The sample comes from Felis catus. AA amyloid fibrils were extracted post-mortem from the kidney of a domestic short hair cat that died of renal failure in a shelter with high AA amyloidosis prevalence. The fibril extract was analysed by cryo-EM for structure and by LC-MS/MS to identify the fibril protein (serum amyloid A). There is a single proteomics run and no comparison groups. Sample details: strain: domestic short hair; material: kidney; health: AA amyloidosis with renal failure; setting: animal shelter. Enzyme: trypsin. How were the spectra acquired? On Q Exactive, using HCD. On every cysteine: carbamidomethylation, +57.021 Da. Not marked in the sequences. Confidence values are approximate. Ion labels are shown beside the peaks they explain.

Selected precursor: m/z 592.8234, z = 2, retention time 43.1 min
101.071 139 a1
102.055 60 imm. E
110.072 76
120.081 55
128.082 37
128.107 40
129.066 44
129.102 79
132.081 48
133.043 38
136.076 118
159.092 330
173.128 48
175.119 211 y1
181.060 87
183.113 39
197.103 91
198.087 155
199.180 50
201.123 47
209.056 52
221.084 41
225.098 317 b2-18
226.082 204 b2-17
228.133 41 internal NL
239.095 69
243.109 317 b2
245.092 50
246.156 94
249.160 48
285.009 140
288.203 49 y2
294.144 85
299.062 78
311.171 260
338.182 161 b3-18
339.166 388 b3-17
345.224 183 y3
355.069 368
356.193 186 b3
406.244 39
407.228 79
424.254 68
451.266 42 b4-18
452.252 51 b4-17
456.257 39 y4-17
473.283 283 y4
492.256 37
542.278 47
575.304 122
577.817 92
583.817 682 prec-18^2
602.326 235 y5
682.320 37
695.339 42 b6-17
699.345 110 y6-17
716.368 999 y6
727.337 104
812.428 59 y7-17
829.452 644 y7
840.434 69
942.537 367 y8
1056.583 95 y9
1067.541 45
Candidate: QNLLNEQGLR (confidence 99%)
PTMs: none
Chemical formula: C49H85N17O17
Calculated monoisotopic mass: 1183.6309 Da
Precursor mass error: +1.1 ppm
Backbone bonds with an ion: 9 of 9
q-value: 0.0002
From protein: VWFA domain-containing protein (COL6A2, A0ABI8AFK9)
Species: Felis catus
Precursor neutral mass: 1183.632 Da